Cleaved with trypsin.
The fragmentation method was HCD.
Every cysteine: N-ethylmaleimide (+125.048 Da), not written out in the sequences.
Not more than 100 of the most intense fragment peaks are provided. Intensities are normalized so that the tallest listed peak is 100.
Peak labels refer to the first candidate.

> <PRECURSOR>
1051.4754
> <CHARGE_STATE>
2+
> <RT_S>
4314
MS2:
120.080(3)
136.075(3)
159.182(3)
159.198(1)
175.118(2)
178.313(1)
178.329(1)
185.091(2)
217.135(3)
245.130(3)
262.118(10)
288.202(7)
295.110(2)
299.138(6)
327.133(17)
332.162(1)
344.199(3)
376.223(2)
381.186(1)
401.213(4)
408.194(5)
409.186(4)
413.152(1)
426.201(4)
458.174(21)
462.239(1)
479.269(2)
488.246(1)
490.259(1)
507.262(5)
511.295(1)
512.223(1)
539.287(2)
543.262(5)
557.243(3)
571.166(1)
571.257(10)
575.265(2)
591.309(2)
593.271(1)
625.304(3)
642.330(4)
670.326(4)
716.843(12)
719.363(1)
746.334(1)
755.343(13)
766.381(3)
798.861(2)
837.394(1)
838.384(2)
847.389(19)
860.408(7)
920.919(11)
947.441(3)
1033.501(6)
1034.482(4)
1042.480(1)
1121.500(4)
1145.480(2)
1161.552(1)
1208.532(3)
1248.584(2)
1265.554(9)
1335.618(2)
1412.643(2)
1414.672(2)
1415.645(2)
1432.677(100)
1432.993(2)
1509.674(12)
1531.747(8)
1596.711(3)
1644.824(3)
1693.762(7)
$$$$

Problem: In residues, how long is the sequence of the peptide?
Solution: Number of residues: 20.

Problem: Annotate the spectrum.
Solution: y1 +R 175.118, y3 +PE 401.213, y4 +S 488.246, y8 860.408, y9 +S 947.441, y10 +S 1034.482, y11 +S 1121.500, y12 +S 1208.532, y13 +G 1265.554, y14 +F 1412.643, y15 +P 1509.674, y15 2+ 755.343, y16 +S 1596.711, y16 2+ 798.861, y17 +P 1693.762, y17 2+ 847.389, y18 2+ +F 920.919, b2 +FN 262.118, b3 +F 409.186, b5 +PS 593.271, b7 +PF 837.394, y7-NH3 746.334, y17-H2O 2+ 838.384, b5-H2O 575.265, a3 381.186, p-H2O 2+ 1042.480, int FPS 332.162, immonium F 120.080

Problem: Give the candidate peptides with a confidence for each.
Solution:
1) FNFPSPFGSSSSPSTSSPER - very high

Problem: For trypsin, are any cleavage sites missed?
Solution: It has none.

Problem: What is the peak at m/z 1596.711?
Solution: Peak m/z 1596.711 -> y16: the last 16 residues (SPFGSSSSPSTSSPER), charge 1+.

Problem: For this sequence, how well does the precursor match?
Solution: Compared with the calculated m/z (1051.4767), the error amounts to -1.2 ppm.